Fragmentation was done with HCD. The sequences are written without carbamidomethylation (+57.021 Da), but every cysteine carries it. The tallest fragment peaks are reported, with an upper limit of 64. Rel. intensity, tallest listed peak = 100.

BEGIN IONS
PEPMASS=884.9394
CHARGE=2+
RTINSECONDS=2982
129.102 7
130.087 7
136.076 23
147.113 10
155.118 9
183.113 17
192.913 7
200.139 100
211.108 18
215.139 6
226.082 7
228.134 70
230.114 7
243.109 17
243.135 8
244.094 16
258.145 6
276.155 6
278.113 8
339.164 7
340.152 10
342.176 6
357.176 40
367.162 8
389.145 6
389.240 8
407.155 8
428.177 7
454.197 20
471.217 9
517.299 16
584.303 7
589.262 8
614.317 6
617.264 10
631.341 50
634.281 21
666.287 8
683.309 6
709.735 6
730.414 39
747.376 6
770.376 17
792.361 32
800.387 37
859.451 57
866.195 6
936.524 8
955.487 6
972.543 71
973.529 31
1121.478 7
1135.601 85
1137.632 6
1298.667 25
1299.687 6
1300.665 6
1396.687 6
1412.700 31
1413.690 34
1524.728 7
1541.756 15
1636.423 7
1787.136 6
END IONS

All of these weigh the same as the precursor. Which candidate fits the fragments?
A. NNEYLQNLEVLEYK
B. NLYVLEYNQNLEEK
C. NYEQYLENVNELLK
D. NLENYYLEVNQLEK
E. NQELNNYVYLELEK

Answer: D
Matched b and y ions per candidate: 3 for A, 4 for B, 3 for C, 16 for D and 4 for E.

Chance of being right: 0.99
Ion assignments: 200.139 a2 | 1135.601 y9 | 972.543 y8 | 228.134 b2 | 859.451 y7 | 631.341 y5 | 357.176 b3 | 730.414 y6 | 1412.700 y11 | 1298.667 y10 | 136.076 imm Y | 634.281 b5 | 454.197 b4-NH3 | 211.108 b2-NH3 | 243.109 internal NQ | 517.299 y4 | 244.094 internal EN | 1541.756 y12 | 340.152 b3-NH3 | 147.113 y1 | 617.264 b5-NH3 | 471.217 b4 | 243.135 internal LE | 407.155 internal ENY | 389.240 y3 | 278.113 internal NY | 226.082 internal EN-H2O | 129.102 y1-H2O | 130.087 y1-NH3 | 1524.728 y12-NH3 | 339.164 b3-H2O | 342.176 internal VNQ | 389.145 internal ENY-H2O | 258.145 y2-H2O | 215.139 internal LE-CO | 614.317 y5-NH3 | 276.155 y2